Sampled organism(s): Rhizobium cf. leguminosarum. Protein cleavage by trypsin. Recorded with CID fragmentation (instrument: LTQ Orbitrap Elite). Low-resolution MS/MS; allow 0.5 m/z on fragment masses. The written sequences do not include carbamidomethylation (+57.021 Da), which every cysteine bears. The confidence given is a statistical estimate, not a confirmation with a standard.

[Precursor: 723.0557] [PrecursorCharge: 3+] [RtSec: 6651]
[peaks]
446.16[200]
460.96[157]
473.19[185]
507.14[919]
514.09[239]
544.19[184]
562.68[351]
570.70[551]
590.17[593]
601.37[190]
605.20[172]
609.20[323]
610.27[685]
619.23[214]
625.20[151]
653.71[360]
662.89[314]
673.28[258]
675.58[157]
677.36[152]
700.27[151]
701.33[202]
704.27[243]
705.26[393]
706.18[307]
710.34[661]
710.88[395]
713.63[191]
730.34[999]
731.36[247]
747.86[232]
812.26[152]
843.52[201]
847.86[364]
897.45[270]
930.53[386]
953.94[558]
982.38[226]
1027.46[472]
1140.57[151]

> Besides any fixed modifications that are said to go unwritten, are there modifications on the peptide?
No, nothing to report.

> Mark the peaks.
730.34 = y8; 953.94 = b18 2+; 570.70 = y12 2+; 1027.46 = b9; 930.53 = y10; 847.86 = b16 2+; 562.68 = b10 2+; 662.89 = b12 2+; 897.45 = b17 2+ or b8-NH3; 673.28 = y7; 731.36 = y8 iso1; 514.09 = b9 2+ or y11-NH3 2+; 747.86 = b14 2+; 982.38 = b19 2+; 619.23 = b11 2+; 843.52 = y9; 473.19 = y5; 544.19 = y6; 812.26 = b15 2+; 1140.57 = y12

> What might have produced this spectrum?
DGDDIRLELPISLGEAVLGGK
Assignment confidence: firm
Other candidates: n/a